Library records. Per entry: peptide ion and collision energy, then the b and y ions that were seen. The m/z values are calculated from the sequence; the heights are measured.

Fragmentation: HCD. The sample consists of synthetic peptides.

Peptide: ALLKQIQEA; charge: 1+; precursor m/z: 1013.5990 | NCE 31
185.128 38% b2
298.213 26% b3
426.307 16% b4
554.366 100% b5
667.450 43% b6
716.394 19% y6
795.509 11% b7

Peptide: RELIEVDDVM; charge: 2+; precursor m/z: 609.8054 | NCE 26
150.058 25% y1
249.127 7% y2
321.184 1% b5(2+)
370.719 7% b6(2+)
399.235 2% b3
428.232 2% b7(2+)
485.746 8% b8(2+)
512.319 12% b4
535.280 2% b9(2+)
641.362 23% b5
740.430 13% b6
855.457 8% b7
970.484 100% b8
1069.552 42% b9

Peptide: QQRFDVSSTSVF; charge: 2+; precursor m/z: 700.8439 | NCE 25
166.086 100% y1
265.155 50% y2
352.187 7% y3
431.214 20% b7(2+)
474.730 23% b8(2+)
525.254 27% b9(2+)
568.770 57% b10(2+)
618.304 57% b11(2+)
675.321 27% b5
774.389 47% b6
861.421 43% b7
948.453 37% b8
1049.501 53% b9
1136.533 87% b10
1235.601 57% b11

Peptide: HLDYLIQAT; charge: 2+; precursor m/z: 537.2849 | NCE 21
120.066 14% y1
191.103 52% y2
319.161 22% y3
378.208 62% b6(2+)
432.245 4% y4
442.237 68% b7(2+)
477.756 45% b8(2+)
529.241 10% b4
642.325 76% b5
755.409 100% b6
883.467 89% b7
954.504 20% b8

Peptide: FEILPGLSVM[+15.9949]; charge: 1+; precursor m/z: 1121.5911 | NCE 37
166.053 37% y1
265.122 14% y2
277.118 100% b2
352.154 8% y3
390.202 22% b3
465.238 2% y4
503.286 1% b4
619.312 22% y6
657.361 2% b6
732.396 2% y7

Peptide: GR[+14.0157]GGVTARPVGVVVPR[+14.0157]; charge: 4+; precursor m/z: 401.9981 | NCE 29
143.597 2% y2(2+)
189.135 19% y1
193.132 2% y3(2+)
228.146 1% b2
286.187 71% y2
342.188 2% b4
385.256 31% y3
433.751 1% b9(2+)
441.257 4% b5
483.286 3% b10(2+)
484.324 34% y4
511.796 100% b11(2+)
532.340 6% y10(2+)
542.305 1% b6
561.331 74% b12(2+)
582.864 9% y11(2+)
610.865 41% b13(2+)
640.414 1% y6
836.535 1% y8

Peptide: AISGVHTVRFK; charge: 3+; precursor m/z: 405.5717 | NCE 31
147.113 5% y1
185.128 10% b2
294.181 3% y2
394.232 40% y6(2+)
443.767 4% y7(2+)
450.282 6% y3
472.277 12% y8(2+)
515.793 100% y9(2+)
549.351 9% y4
572.335 11% y10(2+)
650.398 37% y5
787.457 22% y6

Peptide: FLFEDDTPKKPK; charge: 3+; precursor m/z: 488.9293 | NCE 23
244.166 1% y2
261.160 12% b2
407.245 1% y7(2+)
464.759 3% y8(2+)
529.280 7% y9(2+)
597.408 2% y5
602.814 100% y10(2+)
659.356 15% y11(2+)
928.510 1% y8

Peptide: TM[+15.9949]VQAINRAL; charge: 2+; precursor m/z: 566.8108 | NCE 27
132.102 26% y1
203.139 8% y2
249.090 100% b2
348.159 40% b3
359.240 10% y3
442.769 4% y8(2+)
465.745 13% b8(2+)
473.283 31% y4
476.217 13% b4
501.263 33% b9(2+)
516.287 11% y9(2+)
547.254 18% b5
586.367 36% y5
657.404 56% y6
660.339 7% b6
785.463 75% y7
884.531 91% y8